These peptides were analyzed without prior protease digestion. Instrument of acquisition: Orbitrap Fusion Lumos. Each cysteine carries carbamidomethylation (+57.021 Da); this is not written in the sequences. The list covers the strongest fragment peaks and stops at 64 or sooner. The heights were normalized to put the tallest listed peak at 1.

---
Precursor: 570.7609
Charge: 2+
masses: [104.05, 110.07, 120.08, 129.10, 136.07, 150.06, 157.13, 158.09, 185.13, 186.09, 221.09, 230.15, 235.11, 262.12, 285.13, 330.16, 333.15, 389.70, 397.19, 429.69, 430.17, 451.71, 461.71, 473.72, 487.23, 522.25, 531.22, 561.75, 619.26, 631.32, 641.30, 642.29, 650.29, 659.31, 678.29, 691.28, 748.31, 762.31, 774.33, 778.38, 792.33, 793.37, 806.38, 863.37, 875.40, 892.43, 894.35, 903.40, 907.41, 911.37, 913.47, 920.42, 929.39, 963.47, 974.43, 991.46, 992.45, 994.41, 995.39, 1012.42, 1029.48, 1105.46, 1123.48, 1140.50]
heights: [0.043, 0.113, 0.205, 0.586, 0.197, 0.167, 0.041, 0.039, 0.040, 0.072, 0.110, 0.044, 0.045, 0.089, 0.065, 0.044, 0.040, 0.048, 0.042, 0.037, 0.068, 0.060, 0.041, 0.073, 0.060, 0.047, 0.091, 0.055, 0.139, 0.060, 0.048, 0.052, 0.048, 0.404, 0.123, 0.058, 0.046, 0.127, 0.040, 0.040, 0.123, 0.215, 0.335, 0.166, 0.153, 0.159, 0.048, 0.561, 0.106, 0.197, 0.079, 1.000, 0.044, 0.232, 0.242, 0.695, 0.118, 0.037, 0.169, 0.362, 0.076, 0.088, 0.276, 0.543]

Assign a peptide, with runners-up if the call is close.
KTYEHFNAM, very high, 99%

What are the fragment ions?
{"920.42": "b7", "991.46": "b8", "903.40": "b7-NH3", "1140.50": "parent", "659.31": "b5", "1012.42": "y8", "806.38": "b6", "974.43": "b8-NH3", "963.47": "a8", "120.08": "immonium F", "911.37": "y7", "136.07": "immonium Y", "995.39": "y8-NH3", "150.06": "y1", "892.43": "a7", "619.26": "y5", "110.07": "immonium H", "221.09": "y2", "531.22": "internal TYEH", "262.12": "internal FN", "186.09": "internal NA", "430.17": "internal YEH", "285.13": "internal HF", "487.23": "b8-H2O²⁺", "631.32": "a5", "451.71": "b7-H2O²⁺", "561.75": "parent-H2O²⁺", "642.29": "b5-NH3", "894.35": "y7-NH3", "641.30": "b5-H2O", "522.25": "b4", "748.31": "y6", "230.15": "b2", "330.16": "b5²⁺", "104.05": "immonium M", "778.38": "a6", "333.15": "internal FNA", "158.09": "internal NA-CO", "994.41": "y8-H2O"}

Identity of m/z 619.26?
m/z 619.26 is assigned as y5, that is, the last 5 residues (HFNAM), charge 1+.

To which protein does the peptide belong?
NADPH--cytochrome P450 reductase (POR, P16435, Homo sapiens), residues 176 to 184.